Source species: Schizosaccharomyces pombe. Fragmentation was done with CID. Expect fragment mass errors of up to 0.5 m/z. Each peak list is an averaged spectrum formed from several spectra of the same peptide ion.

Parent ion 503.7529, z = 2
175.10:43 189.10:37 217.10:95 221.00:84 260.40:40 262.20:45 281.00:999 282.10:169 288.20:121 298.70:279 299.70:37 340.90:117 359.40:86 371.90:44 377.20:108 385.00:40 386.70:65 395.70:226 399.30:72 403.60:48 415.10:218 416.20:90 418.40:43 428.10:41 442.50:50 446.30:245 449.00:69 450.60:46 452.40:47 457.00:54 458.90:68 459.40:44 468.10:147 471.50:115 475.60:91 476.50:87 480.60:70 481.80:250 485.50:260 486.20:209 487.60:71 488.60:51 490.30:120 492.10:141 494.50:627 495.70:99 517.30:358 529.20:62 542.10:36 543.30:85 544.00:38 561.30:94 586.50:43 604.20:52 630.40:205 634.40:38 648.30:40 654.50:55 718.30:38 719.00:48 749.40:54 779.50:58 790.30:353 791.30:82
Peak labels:
m/z 175.10: y(1)+
m/z 288.20: y(2)+
m/z 359.40: y(3)+
m/z 446.30: y(4)+
m/z 517.30: y(5)+
m/z 630.40: y(6)+
m/z 790.30: y(7)+
m/z 395.70: y(7)++
m/z 217.10: b(2)+
m/z 377.20: b(3)+
m/z 490.30: b(4)+
m/z 561.30: b(5)+
m/z 648.30: b(6)+
m/z 543.30: b(5)-H2O+
m/z 189.10: a(2)+
m/z 494.50: precursor-H2O++
m/z 791.30: y(7)+ isotope
First choice: SEC[+57.0215]LASALR [almost certain, 99%]
Elemental formula: C40H71N13O15S; Bonds covered: 7 of 8; Source protein: Glycerophosphocholine phosphodiesterase gde1 (gde1, Q9C104); Taxon: Schizosaccharomyces pombe; Residues whose order the peaks leave open: S1-E2